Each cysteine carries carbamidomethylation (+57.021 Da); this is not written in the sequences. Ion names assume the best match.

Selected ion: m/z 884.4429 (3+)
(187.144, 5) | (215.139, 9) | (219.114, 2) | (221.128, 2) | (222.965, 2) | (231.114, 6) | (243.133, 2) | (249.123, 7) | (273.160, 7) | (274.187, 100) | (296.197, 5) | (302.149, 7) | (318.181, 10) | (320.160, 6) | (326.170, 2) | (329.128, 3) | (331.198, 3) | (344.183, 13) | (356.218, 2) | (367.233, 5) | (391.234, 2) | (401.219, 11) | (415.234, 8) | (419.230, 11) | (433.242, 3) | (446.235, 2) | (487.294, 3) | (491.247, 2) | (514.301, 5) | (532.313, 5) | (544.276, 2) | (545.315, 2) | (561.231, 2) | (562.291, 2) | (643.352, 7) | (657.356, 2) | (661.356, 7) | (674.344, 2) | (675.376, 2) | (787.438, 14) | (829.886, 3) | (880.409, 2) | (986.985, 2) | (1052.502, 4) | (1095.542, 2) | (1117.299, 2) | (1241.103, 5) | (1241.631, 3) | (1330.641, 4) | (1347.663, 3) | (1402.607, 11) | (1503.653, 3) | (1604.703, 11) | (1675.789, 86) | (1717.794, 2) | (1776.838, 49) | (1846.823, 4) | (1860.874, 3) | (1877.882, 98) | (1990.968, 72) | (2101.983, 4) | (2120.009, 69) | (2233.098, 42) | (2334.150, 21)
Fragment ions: 274.187: y2 +VR, 545.315: y4 +RD, 273.160: y4²⁺, 787.438: y6 +IE, 1347.663: y11, 674.344: y11²⁺, 1675.789: y14 +PAC, 1776.838: y15 +T, 1877.882: y16 +T, 1990.968: y17 +L, 2120.009: y18 +E, 2233.098: y19 +L, 2334.150: y20 +T, 1241.103: y21²⁺ +F, 318.181: b3 +VAF, 419.230: b4 +T, 532.313: b5 +L, 661.356: b6 +E, 1330.641: y11-NH3, 829.886: y14-NH3²⁺, 880.409: y15-NH3²⁺, 1860.874: y16-NH3, 986.985: y17-H2O²⁺, 2101.983: y18-H2O, 401.219: b4-H2O, 514.301: b5-H2O, 643.352: b6-H2O, 391.234: a4, 187.144: int. TL-CO, 215.139: int. TL, 219.114: int. AF, 221.128: int. FT-CO, 231.114: int. FT-H2O, 243.133: int. LE, 249.123: int. FT, 302.149: int. AFT-H2O, 320.160: int. AFT, 326.170: int. TLE-H2O, 329.128: int. PAC, 344.183: int. TLE, 356.218: int. LEL, 433.242: int. AFTL, 491.247: int. FTLE, 561.231: int. PFNSD
Peptide: VAFTLELTTPACPFNSDIERDVR (confidence 0.99)
Mass error: +0.3 ppm | Bonds covered: 12 of 22 | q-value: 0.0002 | Source protein: Iron-sulfur cluster carrier protein (NVIE_003770, A0A060HCV6) | Protein positions: 39-61 | Protein's organism: Nitrososphaera viennensis | Precursor neutral mass: 2650.307 Da | Order not shown by the fragments: V1-A2, P10-C12, P13-D17, I18-E19, R20-D21, V22-R23

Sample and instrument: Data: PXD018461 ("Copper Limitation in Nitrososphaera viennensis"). The specimen is from Nitrososphaera viennensis EN76. Experimental condition: strain: EN76; material: cells; treatment: copper limitation (TETA chelator); time: 13 days; extract: TRIzol protein extract. enzyme=trypsin. Acquisition was done on Q Exactive Plus. Note that fragments of known charge are reported as if singly charged.